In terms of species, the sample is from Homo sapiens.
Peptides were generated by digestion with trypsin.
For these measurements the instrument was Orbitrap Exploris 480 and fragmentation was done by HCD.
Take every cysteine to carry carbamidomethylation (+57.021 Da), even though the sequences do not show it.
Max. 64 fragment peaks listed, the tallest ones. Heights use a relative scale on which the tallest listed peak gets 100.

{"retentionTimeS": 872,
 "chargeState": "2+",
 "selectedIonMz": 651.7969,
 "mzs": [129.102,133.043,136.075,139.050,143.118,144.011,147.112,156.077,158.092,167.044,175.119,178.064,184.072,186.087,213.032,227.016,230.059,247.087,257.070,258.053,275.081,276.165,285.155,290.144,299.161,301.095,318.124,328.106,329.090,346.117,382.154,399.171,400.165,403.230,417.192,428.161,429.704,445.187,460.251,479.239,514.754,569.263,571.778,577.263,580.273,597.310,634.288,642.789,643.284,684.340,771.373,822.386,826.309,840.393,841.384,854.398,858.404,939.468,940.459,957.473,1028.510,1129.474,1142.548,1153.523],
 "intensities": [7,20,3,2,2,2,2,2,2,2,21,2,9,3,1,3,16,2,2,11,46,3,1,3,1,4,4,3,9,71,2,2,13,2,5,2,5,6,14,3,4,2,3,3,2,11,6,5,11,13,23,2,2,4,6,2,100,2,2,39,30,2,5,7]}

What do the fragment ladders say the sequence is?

Since the precursor at m/z 651.7969 has charge 2+, its neutral mass is 1301.579 Da.

Take water plus a proton (19.018) as the start and read the y series from the C-terminus:
y1 175.119: +156.101 = R
y2 290.144: +115.025 = D
y3 403.230: +113.086 = L/I
y4 460.251: +57.021 = G
y5 597.310: +137.059 = H
y6 684.340: +87.030 = S
y7 771.373: +87.033 = S
y8 858.404: +87.031 = S
y9 957.473: +99.069 = V
y10 1028.510: +71.037 = A
y11 1142.548: +114.038 = N
Last y -> MH+ (whole peptide): 160.04 = C(+57.02)

b ions, from the N-terminus, starting at a proton (1.007):
b2 275.081: +274.074 = a gap that fits C(+57.02) + N (order open)
b3 346.117: +71.036 = A
b4 445.187: +99.070 = V

For the matched peptide, CNAVSSSHGLDR, the calculated mass is 1301.578 Da. Telling L from I takes more than these masses.

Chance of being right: 0.99
Annotated peaks:
175.119 → y1
290.144 → y2
403.230 → y3
460.251 → y4
597.310 → y5
684.340 → y6
771.373 → y7
858.404 → y8
429.704 → y8++
957.473 → y9
479.239 → y9++
1028.510 → y10
514.754 → y10++
1142.548 → y11
571.778 → y11++
275.081 → b2
346.117 → b3
445.187 → b4
158.092 → y1-NH3
840.393 → y8-H2O
841.384 → y8-NH3
939.468 → y9-H2O
257.070 → b2-H2O
258.053 → b2-NH3
328.106 → b3-H2O
329.090 → b3-NH3
428.161 → b4-NH3
826.309 → b8-NH3
133.043 → a1
247.087 → a2
318.124 → a3
417.192 → a4
642.789 → precursor-H2O++
643.284 → precursor-NH3++
186.087 → internal NA
285.155 → internal NAV